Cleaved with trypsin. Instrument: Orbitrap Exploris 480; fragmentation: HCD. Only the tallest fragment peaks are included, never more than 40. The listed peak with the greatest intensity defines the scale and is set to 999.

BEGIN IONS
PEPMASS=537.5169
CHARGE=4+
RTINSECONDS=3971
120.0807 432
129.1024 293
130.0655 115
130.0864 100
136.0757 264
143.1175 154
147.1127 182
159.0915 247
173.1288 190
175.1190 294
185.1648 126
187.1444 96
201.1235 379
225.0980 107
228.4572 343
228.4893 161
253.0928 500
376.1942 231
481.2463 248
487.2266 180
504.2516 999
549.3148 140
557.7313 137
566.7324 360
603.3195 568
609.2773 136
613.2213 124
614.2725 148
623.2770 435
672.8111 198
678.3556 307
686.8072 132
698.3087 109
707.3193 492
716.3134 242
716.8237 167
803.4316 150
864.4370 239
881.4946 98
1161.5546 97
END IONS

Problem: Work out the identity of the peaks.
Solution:
175.1190,y1
376.1942,y3
504.2516,y4
603.3195,y5
803.4316,y7
253.0928,b2
613.2213,b6
566.7324,b10(2+)
623.2770,b11(2+)
672.8111,b12(2+)
487.2266,y4-17
557.7313,b10-18(2+)
614.2725,b11-18(2+)
707.3193,b13-18(2+)
225.0980,a2
173.1288,int. SL-28
201.1235,int. SL
120.0807,Imm-F

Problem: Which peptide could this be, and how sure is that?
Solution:
- DHGTSDFRESLVSLVQNSR | near certain

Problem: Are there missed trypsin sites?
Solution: 1 (after R8).

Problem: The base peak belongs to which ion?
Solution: The ion y4 accounts for m/z 504.2516: the last 4 residues (QNSR), charge 1+.